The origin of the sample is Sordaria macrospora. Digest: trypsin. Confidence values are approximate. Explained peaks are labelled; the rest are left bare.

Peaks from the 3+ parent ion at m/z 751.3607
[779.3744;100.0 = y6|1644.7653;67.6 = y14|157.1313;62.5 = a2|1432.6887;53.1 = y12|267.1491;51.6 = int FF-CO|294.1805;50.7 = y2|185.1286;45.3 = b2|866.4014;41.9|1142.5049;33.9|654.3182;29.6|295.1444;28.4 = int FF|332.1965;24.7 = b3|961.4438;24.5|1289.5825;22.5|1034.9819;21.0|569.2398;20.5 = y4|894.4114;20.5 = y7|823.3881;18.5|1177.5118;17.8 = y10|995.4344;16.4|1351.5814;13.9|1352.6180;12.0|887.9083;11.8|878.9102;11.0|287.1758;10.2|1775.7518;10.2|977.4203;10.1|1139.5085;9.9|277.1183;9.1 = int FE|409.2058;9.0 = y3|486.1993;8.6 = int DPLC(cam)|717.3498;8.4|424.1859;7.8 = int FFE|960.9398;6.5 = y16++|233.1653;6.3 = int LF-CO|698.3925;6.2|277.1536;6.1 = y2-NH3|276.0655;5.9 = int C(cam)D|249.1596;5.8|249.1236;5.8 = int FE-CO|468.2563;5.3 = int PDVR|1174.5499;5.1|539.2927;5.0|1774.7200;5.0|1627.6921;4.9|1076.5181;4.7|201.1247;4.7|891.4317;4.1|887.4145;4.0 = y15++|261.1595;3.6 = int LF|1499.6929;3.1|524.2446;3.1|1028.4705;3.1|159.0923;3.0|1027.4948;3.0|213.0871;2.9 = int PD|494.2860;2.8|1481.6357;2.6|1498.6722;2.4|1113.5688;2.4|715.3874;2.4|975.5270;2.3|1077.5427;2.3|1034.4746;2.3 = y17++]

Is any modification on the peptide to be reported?
Yes, the peptide bears carbamidomethylation on C16.

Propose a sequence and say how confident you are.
{"ALFFEPDVRPADDPLC(cam)DFK": "99%"}